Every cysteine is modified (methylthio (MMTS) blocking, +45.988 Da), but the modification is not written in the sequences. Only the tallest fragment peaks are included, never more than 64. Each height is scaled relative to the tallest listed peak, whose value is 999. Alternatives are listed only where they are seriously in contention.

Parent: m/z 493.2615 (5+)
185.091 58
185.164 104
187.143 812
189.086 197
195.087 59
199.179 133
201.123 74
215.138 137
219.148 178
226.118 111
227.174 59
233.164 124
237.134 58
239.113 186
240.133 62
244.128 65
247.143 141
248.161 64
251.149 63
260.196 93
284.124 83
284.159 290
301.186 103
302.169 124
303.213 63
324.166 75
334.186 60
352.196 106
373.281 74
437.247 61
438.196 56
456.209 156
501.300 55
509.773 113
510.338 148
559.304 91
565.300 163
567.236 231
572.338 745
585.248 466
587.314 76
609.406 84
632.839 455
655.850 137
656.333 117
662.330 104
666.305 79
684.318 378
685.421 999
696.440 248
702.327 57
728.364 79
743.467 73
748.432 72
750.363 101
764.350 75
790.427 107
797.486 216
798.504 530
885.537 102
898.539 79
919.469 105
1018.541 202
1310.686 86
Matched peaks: y(2) +LK at 260.196; y(3) +I at 373.281; y(3)++ at 187.143; y(4) +H at 510.338; y(5) +V at 609.406; y(6) +S at 696.440; y(7) +T at 797.486; y(8) +T at 898.539; y(12) at 1310.686; y(12)++ at 655.850; b(6) at 702.327; b(4)-H2O at 456.209; b(5)-H2O at 585.248; b(6)-H2O at 684.318; internal PAD at 284.124; internal SVH at 324.166; internal LTH-H2O at 334.186; internal LTH at 352.196; internal SVHI at 437.247
Leading candidate: ETDKEVVLTHPADETTSVHILK
Conf.: very likely, 90%
Modified residues: none
Elemental formula: C107H176N28O38
Precursor mass error: +0.4 ppm
Matched intensity: 32%
Backbone bonds with an ion: 9 of 21
Source protein: Glucose-6-phosphate 1-epimerase (YMR099C, Q03161)
Taxon: Saccharomyces cerevisiae

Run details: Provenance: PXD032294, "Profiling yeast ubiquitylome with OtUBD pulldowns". The sample derives from Saccharomyces cerevisiae. Experimental condition: material: whole cell lysate, affinity pulldown eluate; medium: YPD; time: mid-exponential phase. Enzyme used for proteolysis: trypsin. These spectra were measured on Q Exactive.